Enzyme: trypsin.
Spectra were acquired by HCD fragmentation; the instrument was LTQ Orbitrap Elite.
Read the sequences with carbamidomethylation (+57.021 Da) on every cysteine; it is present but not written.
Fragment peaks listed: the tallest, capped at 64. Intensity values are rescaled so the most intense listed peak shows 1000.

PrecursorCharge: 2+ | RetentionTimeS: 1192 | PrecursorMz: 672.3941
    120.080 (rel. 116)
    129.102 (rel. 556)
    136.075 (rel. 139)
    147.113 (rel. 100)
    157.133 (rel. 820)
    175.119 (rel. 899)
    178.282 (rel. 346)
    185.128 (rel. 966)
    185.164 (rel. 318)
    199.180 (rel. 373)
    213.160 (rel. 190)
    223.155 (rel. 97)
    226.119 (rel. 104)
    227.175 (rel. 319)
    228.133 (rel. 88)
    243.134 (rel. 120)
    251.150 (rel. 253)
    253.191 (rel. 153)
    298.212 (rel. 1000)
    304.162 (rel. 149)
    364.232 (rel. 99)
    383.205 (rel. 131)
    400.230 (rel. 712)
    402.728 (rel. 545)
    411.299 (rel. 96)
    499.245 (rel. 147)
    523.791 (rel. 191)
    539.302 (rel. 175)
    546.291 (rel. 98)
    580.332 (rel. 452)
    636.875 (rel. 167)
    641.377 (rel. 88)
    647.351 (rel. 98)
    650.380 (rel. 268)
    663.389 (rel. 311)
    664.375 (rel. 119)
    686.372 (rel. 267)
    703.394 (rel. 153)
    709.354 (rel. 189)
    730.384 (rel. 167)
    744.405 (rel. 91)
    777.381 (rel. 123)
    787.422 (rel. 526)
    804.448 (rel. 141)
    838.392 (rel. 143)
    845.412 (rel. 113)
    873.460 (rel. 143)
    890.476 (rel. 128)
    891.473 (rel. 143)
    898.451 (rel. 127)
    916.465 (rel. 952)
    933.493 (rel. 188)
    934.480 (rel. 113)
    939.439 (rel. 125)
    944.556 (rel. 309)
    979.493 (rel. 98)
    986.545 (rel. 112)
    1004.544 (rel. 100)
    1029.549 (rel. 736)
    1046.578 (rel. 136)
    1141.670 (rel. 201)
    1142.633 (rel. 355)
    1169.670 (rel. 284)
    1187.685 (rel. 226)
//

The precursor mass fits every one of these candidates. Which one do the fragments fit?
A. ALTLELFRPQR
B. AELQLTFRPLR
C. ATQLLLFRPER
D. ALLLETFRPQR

Option: D; peptide: ALLLETFRPQR.

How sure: 99%
Fragment assignments: b3 (298.212); b2 (185.128); y7-NH3 (916.465); y1 (175.119); a2 (157.133); y8-NH3 (1029.549); y3 (400.230); y6++ (402.728); y6-NH3 (787.422); y9++ (580.332); int(LL-CO) (199.180); y9-NH3 (1142.633); int(LL) (227.175); parent-H2O++ (663.389); b8 (944.556); b10 (1169.670); y5-NH3 (686.372); a10 (1141.670); y8++ (523.791); y7 (933.493); y4-NH3 (539.302); y10++ (636.875); y5 (703.394); y6 (804.448); y8 (1046.578); y3-NH3 (383.205); int(LE) (243.134); immonium F (120.080); int(PQ) (226.119); b4 (411.299)